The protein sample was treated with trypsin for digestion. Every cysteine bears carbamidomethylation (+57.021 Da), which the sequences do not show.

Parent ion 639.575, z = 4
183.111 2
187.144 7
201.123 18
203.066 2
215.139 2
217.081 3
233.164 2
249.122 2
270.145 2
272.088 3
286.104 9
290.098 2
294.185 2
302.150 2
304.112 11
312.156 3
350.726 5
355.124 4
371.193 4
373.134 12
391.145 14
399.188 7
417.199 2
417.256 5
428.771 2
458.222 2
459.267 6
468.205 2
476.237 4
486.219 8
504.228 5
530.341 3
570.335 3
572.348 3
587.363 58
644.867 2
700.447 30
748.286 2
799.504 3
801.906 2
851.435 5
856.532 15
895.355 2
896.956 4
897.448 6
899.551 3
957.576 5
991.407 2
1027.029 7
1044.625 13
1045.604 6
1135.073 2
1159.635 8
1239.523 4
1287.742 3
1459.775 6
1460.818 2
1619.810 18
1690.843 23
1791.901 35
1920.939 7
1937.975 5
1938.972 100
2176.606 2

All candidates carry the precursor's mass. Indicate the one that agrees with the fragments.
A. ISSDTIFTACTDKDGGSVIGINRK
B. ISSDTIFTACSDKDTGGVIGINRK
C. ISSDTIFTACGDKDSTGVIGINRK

(C)
Compare the matched b and y ions: 14 for A, 16 for B and 20 for C.

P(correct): 99%
Matched peaks: 417.256 y3+ | 530.341 y4+ | 587.363 y5+ | 294.185 y5++ | 700.447 y6+ | 350.726 y6++ | 799.504 y7+ | 856.532 y8+ | 428.771 y8++ | 957.576 y9+ | 1044.625 y10+ | 1159.635 y11+ | 1287.742 y12+ | 1459.775 y14+ | 1619.810 y15+ | 1690.843 y16+ | 1791.901 y17+ | 1938.972 y18+ | 201.123 b2+ | 504.228 b5+ | 570.335 y5-NH3+ | 801.906 y15-NH3++ | 1920.939 y18-H2O+ | 183.111 b2-H2O+ | 270.145 b3-H2O+ | 486.219 b5-H2O+ | 476.237 a5+ | 187.144 internal TI-CO | 203.066 internal SD | 215.139 internal TI | 217.081 internal DT | 249.122 internal FT | 272.088 internal SSD-H2O | 286.104 internal SDT-H2O | 290.098 internal SSD | 304.112 internal SDT | 391.145 internal SSDT | 417.199 internal SDTI